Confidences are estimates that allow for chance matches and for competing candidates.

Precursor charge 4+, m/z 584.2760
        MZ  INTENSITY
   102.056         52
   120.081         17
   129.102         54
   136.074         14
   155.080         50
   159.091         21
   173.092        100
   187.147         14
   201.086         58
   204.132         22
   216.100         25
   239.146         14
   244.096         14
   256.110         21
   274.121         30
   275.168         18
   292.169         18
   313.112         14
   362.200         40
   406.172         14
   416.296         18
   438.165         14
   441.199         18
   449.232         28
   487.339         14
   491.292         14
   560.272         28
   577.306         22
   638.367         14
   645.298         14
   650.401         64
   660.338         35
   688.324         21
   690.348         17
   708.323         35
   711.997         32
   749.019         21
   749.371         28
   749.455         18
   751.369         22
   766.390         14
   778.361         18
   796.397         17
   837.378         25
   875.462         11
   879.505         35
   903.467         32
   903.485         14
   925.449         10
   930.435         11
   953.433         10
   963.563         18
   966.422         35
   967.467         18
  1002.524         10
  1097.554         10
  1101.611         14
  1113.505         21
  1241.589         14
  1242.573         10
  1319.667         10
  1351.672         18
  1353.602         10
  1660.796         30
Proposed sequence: AEAESWYKQKFEEMQSSAGK
Confidence in the match: confident
Mods: none
Formula: C102H152N26O35S
Calculated mass: 2333.0634 Da
Precursor error: +4.9 ppm
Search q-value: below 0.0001
Neutral mass: 2333.075 Da
What each peak is: imm. E 102.06 | imm. F 120.08 | y1-H2O 129.10 | imm. Y 136.07 | imm. W 159.09 | a2 173.09 | b2 201.09 | y2 204.13 | y3 275.17 | y4 362.20 | y5 449.23 | y6-NH3 560.27 | y16+++ 645.30 | y17+++ 688.32 | y7 708.32 | y18+++ 712.00 | y13++ 749.37 | y8 837.38 | y9 966.42 | y16++ 967.47 | y10 1113.51 | y11 1241.59 | y14 1660.80

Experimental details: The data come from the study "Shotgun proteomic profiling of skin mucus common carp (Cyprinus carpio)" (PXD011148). The specimen is from Cyprinus carpio. Recorded for this sample: material: skin mucus; treatment: Ichthyophthirius multifiliis exposure by cohabitation; time: 9 days post-exposure; group: exposed 9 days. The peptides result from digestion with trypsin. These spectra were measured on TripleTOF 5600.